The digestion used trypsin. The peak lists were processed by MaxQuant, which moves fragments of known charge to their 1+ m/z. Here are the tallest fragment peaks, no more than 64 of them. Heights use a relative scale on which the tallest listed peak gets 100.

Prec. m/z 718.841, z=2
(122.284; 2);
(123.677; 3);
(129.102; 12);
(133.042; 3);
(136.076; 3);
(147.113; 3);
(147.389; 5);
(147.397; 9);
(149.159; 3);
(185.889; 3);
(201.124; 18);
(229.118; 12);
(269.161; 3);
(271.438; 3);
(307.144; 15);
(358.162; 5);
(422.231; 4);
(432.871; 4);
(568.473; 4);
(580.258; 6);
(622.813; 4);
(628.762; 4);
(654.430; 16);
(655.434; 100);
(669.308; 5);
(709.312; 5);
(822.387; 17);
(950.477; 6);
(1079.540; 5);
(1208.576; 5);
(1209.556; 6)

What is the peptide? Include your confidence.
1) VEEEKLEC[Carbamidomethyl]LC[Carbamidomethyl]K	99%

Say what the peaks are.
129.102,y1-H2O
133.042,Imm-C(cam)
147.113,y1
201.124,a2
229.118,b2
307.144,y2
358.162,b3
580.258,y4
669.308,y10++
709.312,y5
822.387,y6
950.477,y7
1079.540,y8
1208.576,y9

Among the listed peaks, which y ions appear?
y1, y2, y4, y5, y6, y7, y8, y9 and y10.

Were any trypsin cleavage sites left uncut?
Yes: after K5 (1 in all).